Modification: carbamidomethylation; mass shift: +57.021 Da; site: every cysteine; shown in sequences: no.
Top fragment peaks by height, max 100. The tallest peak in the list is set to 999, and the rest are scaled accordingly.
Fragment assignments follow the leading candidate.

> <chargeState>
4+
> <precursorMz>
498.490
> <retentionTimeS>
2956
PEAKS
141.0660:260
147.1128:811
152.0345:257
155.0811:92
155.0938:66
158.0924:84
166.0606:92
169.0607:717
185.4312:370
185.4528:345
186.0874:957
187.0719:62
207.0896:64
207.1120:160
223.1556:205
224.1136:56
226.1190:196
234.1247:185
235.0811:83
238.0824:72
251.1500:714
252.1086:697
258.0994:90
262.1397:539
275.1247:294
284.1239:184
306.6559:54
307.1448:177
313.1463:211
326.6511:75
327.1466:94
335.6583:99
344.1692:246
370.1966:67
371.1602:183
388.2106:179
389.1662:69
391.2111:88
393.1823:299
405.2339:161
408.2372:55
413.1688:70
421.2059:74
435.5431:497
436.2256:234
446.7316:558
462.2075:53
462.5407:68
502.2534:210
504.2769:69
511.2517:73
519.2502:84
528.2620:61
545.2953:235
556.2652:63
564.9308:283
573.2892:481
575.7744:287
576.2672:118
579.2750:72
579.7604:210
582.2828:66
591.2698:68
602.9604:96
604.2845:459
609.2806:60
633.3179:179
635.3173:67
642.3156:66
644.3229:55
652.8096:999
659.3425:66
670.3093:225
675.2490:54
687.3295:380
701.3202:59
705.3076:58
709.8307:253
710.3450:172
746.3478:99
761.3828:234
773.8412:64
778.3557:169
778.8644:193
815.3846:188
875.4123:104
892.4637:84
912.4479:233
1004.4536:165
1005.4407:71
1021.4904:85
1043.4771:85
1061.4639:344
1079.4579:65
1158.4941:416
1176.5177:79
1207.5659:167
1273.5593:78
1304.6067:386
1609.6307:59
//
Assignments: 147.1128 is y1; 262.1397 is y2; 393.1823 is y3; 892.4637 is y7; 446.7316 is y7 2+; 1021.4904 is y8; 511.2517 is y8 2+; 575.7744 is y9 2+; 1207.5659 is y10; 604.2845 is y10 2+; 1304.6067 is y11; 652.8096 is y11 2+; 435.5431 is y11 3+; 709.8307 is y12 2+; 778.3557 is y13 2+; 519.2502 is y13 3+; 564.9308 is y14 3+; 186.0874 is b2; 436.2256 is b4; 573.2892 is b5; 687.3295 is b6; 344.1692 is b6 2+; 421.2059 is b8 2+; 502.2534 is y8-H2O 2+; 701.3202 is y12-NH3 2+; 169.0607 is b2-NH3; 556.2652 is b5-NH3; 670.3093 is b6-NH3; 335.6583 is b6-NH3 2+; 158.0924 is a2; 408.2372 is a4; 545.2953 is a5; 155.0811 is internal-PG; 187.0719 is internal-GE; 223.1556 is internal-LH-CO; 224.1136 is internal-HN-CO; 251.1500 is internal-LH; 252.1086 is internal-HN; 275.1247 is internal-HH; 284.1239 is internal-PGE; 388.2106 is internal-LHH; 389.1662 is internal-HHN; 413.1688 is internal-PGEE; 778.8644 is y13 2+ 13C
Peptide: GQLHHNPGEETRLEMDK, 99%
Elemental formula: C82H131N27O29S; Calculated monoisotopic mass: 1989.9327 Da; Bonds covered: 12 of 16; From protein: Alkaline phosphatase, tissue-nonspecific isozyme (ALPL, P05186); Residues: 75-91; Measured neutral mass: 1989.931 Da; Order taken from the database: G1-Q2, T11-E14

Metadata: The biological source of the sample is Homo sapiens. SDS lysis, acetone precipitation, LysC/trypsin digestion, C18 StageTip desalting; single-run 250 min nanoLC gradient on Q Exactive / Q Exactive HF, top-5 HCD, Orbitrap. Sample details: material: high-grade serous ovarian tumour tissue; clinical group: high-grade serous ovarian cancer. Protein cleavage by trypsin. For these spectra the fragmentation method was HCD.